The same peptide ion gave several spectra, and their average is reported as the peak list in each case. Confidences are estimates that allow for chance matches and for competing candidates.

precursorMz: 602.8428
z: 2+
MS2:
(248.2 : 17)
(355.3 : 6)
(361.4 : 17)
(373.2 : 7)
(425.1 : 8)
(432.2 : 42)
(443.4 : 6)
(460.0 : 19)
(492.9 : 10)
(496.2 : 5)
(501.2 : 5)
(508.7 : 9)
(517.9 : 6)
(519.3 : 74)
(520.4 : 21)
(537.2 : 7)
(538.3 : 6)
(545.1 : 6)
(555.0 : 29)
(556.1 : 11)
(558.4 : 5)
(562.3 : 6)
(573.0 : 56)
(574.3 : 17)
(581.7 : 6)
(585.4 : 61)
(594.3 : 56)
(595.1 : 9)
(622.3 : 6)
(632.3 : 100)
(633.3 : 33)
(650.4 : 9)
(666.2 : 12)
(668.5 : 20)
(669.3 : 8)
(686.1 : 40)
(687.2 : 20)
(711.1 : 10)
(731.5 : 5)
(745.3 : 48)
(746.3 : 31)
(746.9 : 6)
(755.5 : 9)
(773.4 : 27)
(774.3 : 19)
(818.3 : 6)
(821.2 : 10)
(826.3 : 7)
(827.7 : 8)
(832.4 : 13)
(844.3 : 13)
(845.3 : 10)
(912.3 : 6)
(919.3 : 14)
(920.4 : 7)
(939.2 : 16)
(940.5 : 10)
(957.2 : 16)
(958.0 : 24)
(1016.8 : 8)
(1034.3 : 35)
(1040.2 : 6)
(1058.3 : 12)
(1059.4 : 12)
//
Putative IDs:
1) GLDSSIISAITK (prob. 99%)
Molecular formula: C52H93N13O19; Calculated mass: 1203.6711 Da; Protein: Asparagine synthetase B [glutamine-hydrolyzing] (asnB, P22106); Species: Escherichia coli; Residues whose order the peaks leave open: none
What each peak is: 248.2 -> y2, 432.2 -> y4, 460.0 -> b5, 501.2 -> y5-H2O, 517.9 -> y10^2, 519.3 -> y5, 520.4 -> y5 isotope, 545.1 -> a6, 555.0 -> b6-H2O, 556.1 -> b6-H2O isotope, 573.0 -> b6, 574.3 -> y11^2, 632.3 -> y6, 633.3 -> y6 isotope, 686.1 -> b7, 687.2 -> b7 isotope, 745.3 -> y7, 773.4 -> b8, 826.3 -> b9-H2O, 832.4 -> y8, 844.3 -> b9, 919.3 -> y9, 920.4 -> y9 isotope, 957.2 -> b10, 1034.3 -> y10, 1058.3 -> b11

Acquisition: The sample was sourced from Escherichia coli. Acquired with CID fragmentation. Expect fragment mass errors of up to 0.5 m/z.